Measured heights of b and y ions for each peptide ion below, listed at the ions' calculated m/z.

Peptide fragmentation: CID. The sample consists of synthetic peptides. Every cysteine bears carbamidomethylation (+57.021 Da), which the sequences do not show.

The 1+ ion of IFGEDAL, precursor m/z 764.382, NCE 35
(261.160,6) = b(2)
(318.181,6) = b(3)
(447.224,26) = b(4)
(504.230,19) = y(5)
(562.251,47) = b(5)
(633.288,100) = b(6)
(651.298,12) = y(6)

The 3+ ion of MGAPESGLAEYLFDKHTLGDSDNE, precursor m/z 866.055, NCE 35
(260.106,4) = b(3)
(558.252,1) = y(10)^2
(636.211,1) = y(6)
(745.842,1) = y(13)^2
(749.295,1) = y(7)
(850.342,4) = y(8)
(1012.466,10) = y(18)^2
(1055.982,9) = y(19)^2
(1067.001,3) = b(20)^2
(1120.503,7) = y(20)^2
(1169.030,100) = y(21)^2
(1204.548,1) = y(22)^2
(1233.059,28) = y(23)^2

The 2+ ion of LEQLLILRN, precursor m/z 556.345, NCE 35
(243.134,10) = b(2)
(289.162,24) = y(2)
(371.193,14) = b(3)
(402.246,46) = y(3)
(435.282,14) = y(7)^2
(484.277,17) = b(4)
(490.319,100) = b(8)^2
(499.803,2) = y(8)^2
(515.330,50) = y(4)
(597.361,28) = b(5)
(628.414,33) = y(5)
(710.445,29) = b(6)
(741.498,17) = y(6)
(823.529,19) = b(7)
(869.557,19) = y(7)
(979.630,39) = b(8)